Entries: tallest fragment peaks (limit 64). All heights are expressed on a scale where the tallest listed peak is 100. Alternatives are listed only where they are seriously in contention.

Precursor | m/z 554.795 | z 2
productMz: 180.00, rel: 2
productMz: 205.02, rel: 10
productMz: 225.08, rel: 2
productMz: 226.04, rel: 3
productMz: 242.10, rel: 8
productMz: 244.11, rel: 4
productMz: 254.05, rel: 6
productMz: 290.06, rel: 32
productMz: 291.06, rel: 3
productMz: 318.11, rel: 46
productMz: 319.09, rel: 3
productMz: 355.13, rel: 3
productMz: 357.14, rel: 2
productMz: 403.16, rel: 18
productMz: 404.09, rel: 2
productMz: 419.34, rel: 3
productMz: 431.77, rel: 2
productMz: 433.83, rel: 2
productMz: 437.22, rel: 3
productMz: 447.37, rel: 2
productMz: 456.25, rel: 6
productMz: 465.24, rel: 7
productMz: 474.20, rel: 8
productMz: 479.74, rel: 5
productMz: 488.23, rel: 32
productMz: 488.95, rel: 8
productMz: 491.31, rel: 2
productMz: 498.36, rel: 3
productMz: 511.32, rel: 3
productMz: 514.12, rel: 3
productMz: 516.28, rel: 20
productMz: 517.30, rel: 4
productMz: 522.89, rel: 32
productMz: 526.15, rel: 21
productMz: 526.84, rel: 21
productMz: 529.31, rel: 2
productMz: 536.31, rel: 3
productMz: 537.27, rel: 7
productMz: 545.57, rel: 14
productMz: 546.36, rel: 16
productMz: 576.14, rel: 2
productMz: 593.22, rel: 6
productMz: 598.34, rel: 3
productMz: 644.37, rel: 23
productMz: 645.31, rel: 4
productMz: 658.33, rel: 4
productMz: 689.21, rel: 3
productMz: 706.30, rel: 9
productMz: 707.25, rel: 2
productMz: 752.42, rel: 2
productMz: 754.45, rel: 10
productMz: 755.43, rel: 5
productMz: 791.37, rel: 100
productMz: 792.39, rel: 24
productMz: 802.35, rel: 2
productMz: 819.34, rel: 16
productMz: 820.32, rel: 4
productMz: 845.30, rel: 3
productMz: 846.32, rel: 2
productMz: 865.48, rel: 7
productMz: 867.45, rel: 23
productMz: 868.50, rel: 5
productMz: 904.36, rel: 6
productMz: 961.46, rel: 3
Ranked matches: {"M[+15.9949]GIFQLLRD": "99%"}
Formula: C49H81N13O14S
Share of listed intensity explained: 60%
Bond coverage: 8 of 8
Measured neutral mass: 1107.575 Da
Fragment assignments: 205.02 [b2], 290.06 [y2 or a3], 318.11 [b3], 403.16 [y3], 404.09 [y3 M+1], 437.22 [a4], 465.24 [b4], 488.23 [b8^2], 516.28 [y4], 517.30 [y4 M+1], 545.57 [precursor-18^2], 576.14 [b5-17], 593.22 [b5], 644.37 [y5], 645.31 [y5 M+1], 689.21 [b6-17], 706.30 [b6], 707.25 [b6 M+1], 791.37 [y6], 792.39 [y6 M+1], 802.35 [b7-17], 819.34 [b7], 820.32 [b7 M+1], 961.46 [y8]

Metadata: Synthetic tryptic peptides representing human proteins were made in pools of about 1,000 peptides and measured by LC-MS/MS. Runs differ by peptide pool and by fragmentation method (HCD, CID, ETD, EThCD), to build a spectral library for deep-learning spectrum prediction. Sample details: run type: standard; material: synthetic tryptic peptide pool. Peptides were fragmented with CID and the spectra were recorded on Orbitrap Fusion ETD. Fragment tolerance: 0.5 m/z. Material: synthetic peptides.